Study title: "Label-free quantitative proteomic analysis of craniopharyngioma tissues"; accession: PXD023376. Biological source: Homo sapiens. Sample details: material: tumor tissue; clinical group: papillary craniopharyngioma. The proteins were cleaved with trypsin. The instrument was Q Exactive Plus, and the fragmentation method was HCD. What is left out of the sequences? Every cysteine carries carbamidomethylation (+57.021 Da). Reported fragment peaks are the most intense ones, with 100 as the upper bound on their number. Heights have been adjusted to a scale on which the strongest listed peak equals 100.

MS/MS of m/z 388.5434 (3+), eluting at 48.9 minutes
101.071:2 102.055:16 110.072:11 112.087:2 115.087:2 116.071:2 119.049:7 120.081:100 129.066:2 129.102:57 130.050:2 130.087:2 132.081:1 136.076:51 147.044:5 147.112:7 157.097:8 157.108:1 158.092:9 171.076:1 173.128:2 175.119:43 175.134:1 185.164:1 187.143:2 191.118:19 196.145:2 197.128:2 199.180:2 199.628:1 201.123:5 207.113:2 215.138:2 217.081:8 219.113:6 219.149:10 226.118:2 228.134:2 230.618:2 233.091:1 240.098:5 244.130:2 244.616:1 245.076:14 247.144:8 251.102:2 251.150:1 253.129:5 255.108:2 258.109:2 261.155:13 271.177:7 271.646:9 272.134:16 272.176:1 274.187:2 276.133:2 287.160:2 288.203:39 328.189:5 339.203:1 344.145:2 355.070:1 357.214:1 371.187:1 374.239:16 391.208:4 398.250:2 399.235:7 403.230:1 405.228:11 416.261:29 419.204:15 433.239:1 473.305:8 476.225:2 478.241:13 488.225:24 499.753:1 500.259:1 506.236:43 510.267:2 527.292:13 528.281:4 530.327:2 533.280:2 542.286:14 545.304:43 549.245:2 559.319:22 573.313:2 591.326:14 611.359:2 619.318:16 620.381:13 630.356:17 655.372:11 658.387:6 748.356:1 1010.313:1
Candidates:
1. RDFSLEQLR | very strong
Modifications: none
Error: -0.9 ppm
Matched intensity: 53%
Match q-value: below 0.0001
Protein: Membrane-associated progesterone receptor component 2 (PGRMC2, O15173)
Observed mass: 1162.608 Da
Order taken from the database: R1-D2
Fragment assignments:
immonium Q: 101.071
immonium E: 102.055
immonium R-NH3: 112.087
immonium F: 120.081
y1-H2O: 157.108
y1-NH3: 158.092
internal SL-CO: 173.128
y1: 175.119
internal SL: 201.123
internal EQ-H2O: 240.098
b4-H2O(2+): 244.616
b2-NH3: 255.108
internal EQ: 258.109
y2-NH3: 271.177
b2: 272.134
y2: 288.203
a3: 391.208
y3-H2O: 398.250
y3-NH3: 399.235
y3: 416.261
b3: 419.204
a4: 478.241
b4-H2O: 488.225
b4: 506.236
y4-H2O: 527.292
y4-NH3: 528.281
y4: 545.304
a5: 591.326
b5: 619.318
y5: 658.387
b6: 748.356
Probably mixed in: GVFVLNK (2+, m/z 388.74): y1 147.112, b2 157.097, y2 261.155, y3 374.239, b4 403.230, y4 473.305, b6 630.356